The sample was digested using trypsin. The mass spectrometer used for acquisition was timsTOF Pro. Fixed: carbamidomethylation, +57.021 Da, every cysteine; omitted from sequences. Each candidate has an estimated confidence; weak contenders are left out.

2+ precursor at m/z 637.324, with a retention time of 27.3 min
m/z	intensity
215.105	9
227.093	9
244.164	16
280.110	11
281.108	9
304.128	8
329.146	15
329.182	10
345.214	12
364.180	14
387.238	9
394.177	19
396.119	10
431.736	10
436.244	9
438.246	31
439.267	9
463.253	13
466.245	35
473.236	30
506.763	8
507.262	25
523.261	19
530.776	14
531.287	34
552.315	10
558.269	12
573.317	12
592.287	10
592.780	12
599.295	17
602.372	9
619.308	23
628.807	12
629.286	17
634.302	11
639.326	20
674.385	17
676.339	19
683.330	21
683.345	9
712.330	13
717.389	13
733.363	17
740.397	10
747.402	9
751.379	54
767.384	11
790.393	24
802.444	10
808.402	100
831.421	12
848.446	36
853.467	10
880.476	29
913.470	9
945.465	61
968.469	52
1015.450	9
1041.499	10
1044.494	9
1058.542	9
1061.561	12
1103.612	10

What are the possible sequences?
TNLHGPFLCSK 99%

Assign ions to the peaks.
808.402 = y7; 945.465 = y8; 751.379 = y6; 466.245 = b4; 438.246 = a4; 473.236 = y8^2; 880.476 = b8; 507.262 = y4; 790.393 = y7-H2O; 523.261 = b5; 394.177 = y3; 733.363 = y6-H2O; 628.807 = precursor-NH3^2; 767.384 = b7; 329.182 = b3; 431.736 = b8-H2O^2; 1058.542 = y9

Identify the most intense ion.
The peak at m/z 808.402 is y7: the last 7 residues (GPFLCSK), charge 1+.

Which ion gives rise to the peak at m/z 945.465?
m/z 945.465 = y8; the last 8 residues (HGPFLCSK), charge 1+.

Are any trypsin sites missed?
There are none.

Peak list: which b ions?
b3, b4, b5, b7 and b8.